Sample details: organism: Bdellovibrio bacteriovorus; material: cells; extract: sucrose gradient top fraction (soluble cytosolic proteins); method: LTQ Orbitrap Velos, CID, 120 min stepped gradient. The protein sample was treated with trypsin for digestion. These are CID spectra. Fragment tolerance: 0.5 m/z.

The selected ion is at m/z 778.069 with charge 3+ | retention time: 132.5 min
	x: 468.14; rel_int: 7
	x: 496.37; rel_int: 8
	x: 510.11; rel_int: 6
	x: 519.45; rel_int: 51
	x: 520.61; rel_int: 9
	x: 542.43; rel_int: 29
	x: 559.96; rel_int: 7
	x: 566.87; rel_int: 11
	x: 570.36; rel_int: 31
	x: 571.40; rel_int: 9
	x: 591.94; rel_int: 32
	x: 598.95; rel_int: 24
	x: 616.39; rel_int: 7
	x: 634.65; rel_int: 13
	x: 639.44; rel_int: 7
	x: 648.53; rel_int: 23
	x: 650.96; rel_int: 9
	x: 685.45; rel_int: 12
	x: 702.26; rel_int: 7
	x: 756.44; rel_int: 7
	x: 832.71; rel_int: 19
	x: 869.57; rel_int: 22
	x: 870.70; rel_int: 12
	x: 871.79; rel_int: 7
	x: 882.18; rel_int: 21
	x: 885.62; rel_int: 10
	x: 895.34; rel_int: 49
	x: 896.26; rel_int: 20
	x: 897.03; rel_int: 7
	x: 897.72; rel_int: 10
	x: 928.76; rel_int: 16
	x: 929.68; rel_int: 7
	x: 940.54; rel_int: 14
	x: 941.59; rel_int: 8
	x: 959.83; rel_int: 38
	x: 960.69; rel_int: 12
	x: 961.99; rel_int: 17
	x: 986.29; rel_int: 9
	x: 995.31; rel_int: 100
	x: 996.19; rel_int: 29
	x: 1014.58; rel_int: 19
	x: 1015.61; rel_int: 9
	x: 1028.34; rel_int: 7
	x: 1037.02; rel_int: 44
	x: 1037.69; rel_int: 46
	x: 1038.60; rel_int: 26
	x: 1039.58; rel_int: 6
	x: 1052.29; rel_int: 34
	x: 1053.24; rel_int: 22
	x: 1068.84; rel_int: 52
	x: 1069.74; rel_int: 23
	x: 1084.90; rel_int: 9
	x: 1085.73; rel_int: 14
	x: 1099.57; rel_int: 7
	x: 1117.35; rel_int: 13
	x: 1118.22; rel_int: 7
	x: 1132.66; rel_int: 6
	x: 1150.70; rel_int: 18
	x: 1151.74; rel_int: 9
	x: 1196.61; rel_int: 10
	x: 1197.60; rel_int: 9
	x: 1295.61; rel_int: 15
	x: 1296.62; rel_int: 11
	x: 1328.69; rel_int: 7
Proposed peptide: VPM(+15.99)AEGYRFDLPAIADYFLK (very likely)
Modified residues: oxidation on M3
Formula: C110H162N24O30S
Matched intensity: 58%
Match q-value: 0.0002
From protein: Histidinol-phosphate aminotransferase (hisC, P60998)
Species: Bdellovibrio bacteriovorus
Precursor neutral mass: 2331.185 Da
Order not fixed by the main ion series: G6-D10, Y17-F18, L19-K20
Fragment assignments:
519.45,y9++
570.36,y4
571.40,y4 iso1
591.94,b10++
639.44,b11-H2O++
648.53,b11++
685.45,y5
756.44,y6
869.57,y7
870.70,y7 iso1
882.18,b16++
895.34,y15++
940.54,y8
941.59,y8 iso1
959.83,y16++
995.31,y17++
1037.02,b18++
1037.69,y9
1038.60,y9 iso1
1068.84,y18++
1117.35,y19++
1132.66,y10-H2O
1150.70,y10
1151.74,y10 iso1
1295.61,b11
1296.62,b11 iso1